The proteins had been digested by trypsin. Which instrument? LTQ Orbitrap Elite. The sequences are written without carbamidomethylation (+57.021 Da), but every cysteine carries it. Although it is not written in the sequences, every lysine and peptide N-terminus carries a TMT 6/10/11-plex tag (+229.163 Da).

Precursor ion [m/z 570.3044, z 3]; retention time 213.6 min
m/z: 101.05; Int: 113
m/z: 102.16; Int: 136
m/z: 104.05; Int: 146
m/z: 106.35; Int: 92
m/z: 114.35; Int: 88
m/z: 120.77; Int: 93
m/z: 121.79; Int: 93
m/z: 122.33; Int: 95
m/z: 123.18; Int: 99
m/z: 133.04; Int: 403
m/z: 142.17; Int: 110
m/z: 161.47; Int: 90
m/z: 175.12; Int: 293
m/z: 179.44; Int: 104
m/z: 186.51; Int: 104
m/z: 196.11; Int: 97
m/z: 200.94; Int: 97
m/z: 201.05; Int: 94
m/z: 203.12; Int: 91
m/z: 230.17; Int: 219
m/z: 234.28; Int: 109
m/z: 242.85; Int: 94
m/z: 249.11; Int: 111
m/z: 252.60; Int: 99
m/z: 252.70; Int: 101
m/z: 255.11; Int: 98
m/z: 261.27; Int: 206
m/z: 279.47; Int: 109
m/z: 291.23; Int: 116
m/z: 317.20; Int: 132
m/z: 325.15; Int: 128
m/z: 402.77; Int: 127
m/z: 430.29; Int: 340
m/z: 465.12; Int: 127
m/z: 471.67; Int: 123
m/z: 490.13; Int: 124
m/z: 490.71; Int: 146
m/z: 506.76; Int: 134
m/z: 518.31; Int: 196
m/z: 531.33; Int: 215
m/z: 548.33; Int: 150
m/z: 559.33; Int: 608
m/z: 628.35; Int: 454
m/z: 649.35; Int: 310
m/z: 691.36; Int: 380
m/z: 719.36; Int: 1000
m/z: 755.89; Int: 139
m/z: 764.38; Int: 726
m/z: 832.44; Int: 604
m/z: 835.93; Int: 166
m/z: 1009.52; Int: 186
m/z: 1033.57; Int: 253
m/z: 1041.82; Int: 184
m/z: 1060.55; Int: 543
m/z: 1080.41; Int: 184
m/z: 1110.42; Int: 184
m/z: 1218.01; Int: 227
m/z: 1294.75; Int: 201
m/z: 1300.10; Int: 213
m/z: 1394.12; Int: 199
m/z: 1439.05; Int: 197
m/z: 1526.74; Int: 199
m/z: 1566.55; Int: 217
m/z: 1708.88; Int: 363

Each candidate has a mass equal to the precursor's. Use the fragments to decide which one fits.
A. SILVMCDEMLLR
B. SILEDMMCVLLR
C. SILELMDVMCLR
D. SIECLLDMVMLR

D
Series b and y, matched ions: 3 for A, 3 for B, 3 for C and 10 for D.

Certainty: 0.99
Peak labels:
- 175.12: y1
- 518.31: y4
- 649.35: y5
- 764.38: y6
- 317.20: b1
- 430.29: b2
- 559.33: b3
- 719.36: b4
- 832.44: b5
- 1060.55: b7
- 531.33: a3
- 691.36: a4
- 104.05: M immonium
- 133.04: C(cam) immonium
- 230.17: tag ion